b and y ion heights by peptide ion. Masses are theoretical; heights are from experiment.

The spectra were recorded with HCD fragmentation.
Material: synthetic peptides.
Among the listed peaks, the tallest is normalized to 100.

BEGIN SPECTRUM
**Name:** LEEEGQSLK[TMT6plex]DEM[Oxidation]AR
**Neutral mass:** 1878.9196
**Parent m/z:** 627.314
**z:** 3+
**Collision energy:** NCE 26
peak_mz    rel_int    annotation
175.1190   3          y1
243.1339   40         b2
372.1765   10         b3
393.1915   1          y3
497.7631   12         y6(2+)
501.2191   5          b4
522.2341   3          y4
554.3051   10         y7(2+)
597.8211   30         y8(2+)
637.2610   6          y5
661.8504   9          y9(2+)
686.2991   1          b6
690.3611   45         y10(2+)
744.3750   1          b11(2+)
754.8824   38         y11(2+)
819.4037   100        y12(2+)
853.4113   1          b13(2+)
883.9250   24         y13(2+)
END SPECTRUM

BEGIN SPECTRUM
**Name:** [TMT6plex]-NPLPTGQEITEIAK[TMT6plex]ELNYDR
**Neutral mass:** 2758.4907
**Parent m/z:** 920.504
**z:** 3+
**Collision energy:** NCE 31
peak_mz    rel_int    annotation
175.1190   61         y1
290.1459   4          y2
344.2131   100        b1
441.2659   10         b2
453.2092   3          y3
554.3500   66         b3
567.2521   8          y4
583.8220   4          y7(2+)
619.3406   6          y8(2+)
651.4027   1          b4
675.8826   16         y9(2+)
680.3362   14         y5
740.4039   3          y10(2+)
752.4504   6          b5
790.9277   8          y11(2+)
809.3788   6          y6
847.4697   15         y12(2+)
911.9910   8          y13(2+)
937.5305   7          b7
976.0668   11         b14(2+)
1004.5311  7          y15(2+)
1040.5881  17         b15(2+)
1055.0549  3          y16(2+)
1066.5730  17         b8
1097.1302  9          b16(2+)
1103.5813  77         y17(2+)
1154.1516  6          b17(2+)
1160.1233  5          y18(2+)
1166.6367  7          y7
1179.6571  5          b9
1208.6497  80         y19(2+)
1235.6833  2          b18(2+)
1237.6738  12         y8
1280.7048  2          b10
1293.1968  40         b19(2+)
1350.7579  6          y9
1409.7474  5          b11
1479.8004  3          y10
1522.8314  1          b12
1580.8481  6          y11
1693.9323  2          y12
END SPECTRUM

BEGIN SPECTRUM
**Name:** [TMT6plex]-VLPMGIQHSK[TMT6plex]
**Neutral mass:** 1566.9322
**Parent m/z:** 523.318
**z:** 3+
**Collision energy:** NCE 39
peak_mz    rel_int    annotation
300.6870   24         y3(2+)
329.2386   28         b1
364.7163   3          y4(2+)
376.2757   32         y1
421.2583   1          y5(2+)
442.3227   87         b2
449.7690   2          y6(2+)
463.3078   100        y2
539.3754   3          b3
553.3231   3          b8(2+)
563.8157   8          y8(2+)
596.8391   2          b9(2+)
600.3667   50         y3
620.3577   2          y9(2+)
670.4160   16         b4
727.4374   88         b5
728.4252   35         y4
840.5215   24         b6
841.5093   10         y5
898.5308   2          y6
968.5800   14         b7
END SPECTRUM

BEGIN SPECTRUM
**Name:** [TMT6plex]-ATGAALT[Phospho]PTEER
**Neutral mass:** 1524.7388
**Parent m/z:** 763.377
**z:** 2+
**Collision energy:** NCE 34
peak_mz    rel_int    annotation
175.1190   29         y1
301.2073   19         b1
304.1616   33         y2
402.2550   9          b2
433.2041   5          y3
459.2765   7          b3
530.3136   19         b4
534.2518   1          y4
601.3507   26         b5
631.3046   100        y5
END SPECTRUM

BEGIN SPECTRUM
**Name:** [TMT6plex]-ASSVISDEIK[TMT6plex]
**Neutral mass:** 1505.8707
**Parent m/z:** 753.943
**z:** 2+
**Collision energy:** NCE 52
peak_mz    rel_int    annotation
301.2073   80         b1
376.2757   34         y1
388.2393   71         b2
475.2714   100        b3
489.3598   9          y2
574.3398   28         b4
618.4024   4          y3
687.4238   6          b5
774.4559   1          b6
820.4614   1          y5
889.4828   8          b7
END SPECTRUM

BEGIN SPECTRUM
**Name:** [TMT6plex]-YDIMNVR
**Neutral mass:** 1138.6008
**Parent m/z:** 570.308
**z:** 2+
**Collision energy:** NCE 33
peak_mz    rel_int    annotation
175.1190   100        y1
274.1874   9          y2
388.2303   3          y3
393.2336   9          b1
508.2605   78         b2
519.2708   8          y4
621.3445   47         b3
632.3549   73         y5
747.3818   20         y6
752.3850   38         b4
866.4280   54         b5
965.4964   16         b6
END SPECTRUM

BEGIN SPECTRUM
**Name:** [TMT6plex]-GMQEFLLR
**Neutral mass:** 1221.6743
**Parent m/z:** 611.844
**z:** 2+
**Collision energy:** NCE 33
peak_mz    rel_int    annotation
175.1190   100        y1
287.1917   13         b1
288.2030   8          y2
401.2871   4          y3
418.2321   12         b2
546.2907   16         b3
548.3555   42         y4
675.3333   81         b4
677.3981   7          y5
805.4567   10         y6
822.4017   73         b5
935.4858   65         b6
936.4971   32         y7
1048.5698  28         b7
END SPECTRUM

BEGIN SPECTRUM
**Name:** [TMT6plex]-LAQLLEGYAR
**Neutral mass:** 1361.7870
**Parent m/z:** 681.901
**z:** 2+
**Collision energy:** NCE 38
peak_mz    rel_int    annotation
175.1190   91         y1
246.1561   10         y2
343.2543   80         b1
409.2194   4          y3
414.2914   49         b2
466.2408   100        y4
542.3500   82         b3
595.2834   13         y5
655.4340   82         b4
708.3675   19         y6
768.5181   43         b5
821.4516   18         y7
897.5607   30         b6
949.5101   21         y8
954.5822   39         b7
1020.5472  58         y9
1117.6455  10         b8
1188.6826  14         b9
END SPECTRUM

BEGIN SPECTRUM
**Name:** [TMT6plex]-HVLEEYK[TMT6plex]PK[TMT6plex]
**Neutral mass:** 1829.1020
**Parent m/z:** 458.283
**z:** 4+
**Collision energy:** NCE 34
peak_mz    rel_int    annotation
184.1182   6          b1(2+)
233.6524   10         b2(2+)
237.1679   16         y2(2+)
290.1944   8          b3(2+)
354.7157   20         b4(2+)
367.2291   100        b1
376.2757   16         y1
415.7968   31         y3(2+)
419.2370   12         b5(2+)
453.2675   2          b7(3+)
466.2975   93         b2
473.3285   74         y2
497.3285   45         y4(2+)
561.8498   50         y5(2+)
579.3816   13         b3
626.3711   83         y6(2+)
679.3976   4          b7(2+)
682.9131   17         y7(2+)
708.4242   6          b4
837.4668   8          b5
END SPECTRUM